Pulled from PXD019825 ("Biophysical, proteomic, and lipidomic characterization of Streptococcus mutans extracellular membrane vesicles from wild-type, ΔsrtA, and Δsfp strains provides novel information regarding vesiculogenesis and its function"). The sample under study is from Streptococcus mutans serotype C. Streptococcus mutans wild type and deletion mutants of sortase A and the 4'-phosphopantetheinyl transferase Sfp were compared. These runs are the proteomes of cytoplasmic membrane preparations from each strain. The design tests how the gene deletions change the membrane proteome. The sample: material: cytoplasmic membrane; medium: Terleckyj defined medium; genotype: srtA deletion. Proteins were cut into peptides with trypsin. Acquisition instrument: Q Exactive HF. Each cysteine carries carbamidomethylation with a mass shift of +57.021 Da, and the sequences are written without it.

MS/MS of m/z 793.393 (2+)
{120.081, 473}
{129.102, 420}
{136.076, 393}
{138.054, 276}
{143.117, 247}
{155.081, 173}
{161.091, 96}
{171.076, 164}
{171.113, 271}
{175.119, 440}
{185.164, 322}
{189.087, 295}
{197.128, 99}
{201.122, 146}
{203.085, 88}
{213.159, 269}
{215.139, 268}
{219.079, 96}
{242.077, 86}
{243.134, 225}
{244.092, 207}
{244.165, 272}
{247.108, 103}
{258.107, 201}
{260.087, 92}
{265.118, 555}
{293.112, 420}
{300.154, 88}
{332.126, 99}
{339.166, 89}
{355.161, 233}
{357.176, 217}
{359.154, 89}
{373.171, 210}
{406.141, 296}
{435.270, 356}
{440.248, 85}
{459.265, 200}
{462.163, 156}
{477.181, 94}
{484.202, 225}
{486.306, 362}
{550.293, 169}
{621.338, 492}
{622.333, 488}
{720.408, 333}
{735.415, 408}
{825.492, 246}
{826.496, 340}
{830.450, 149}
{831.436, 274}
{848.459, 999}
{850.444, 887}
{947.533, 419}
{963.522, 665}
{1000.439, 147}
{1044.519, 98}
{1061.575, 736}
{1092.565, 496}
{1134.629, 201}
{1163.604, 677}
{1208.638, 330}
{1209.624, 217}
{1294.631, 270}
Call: TSSTFNVQVADFIR as its M+1 isotope
Certainty: toss-up
Next best: TSSTFN[+0.9840]VQVADFIR - long shot
Either deamidation, or the instrument picked a heavier isotope.
Peak labels for the first candidate: 120.08 immonium F, 161.09 a2, 171.08 b2-H2O, 175.12 y1, 189.09 b2, 258.11 b3-H2O, 359.15 b4-H2O, 435.27 y3, 550.29 y4, 621.34 y5, 720.41 y6, 830.45 y7-H2O, 831.44 y7-NH3, 848.46 y7, 947.53 y8, 1061.58 y9, 1208.64 y10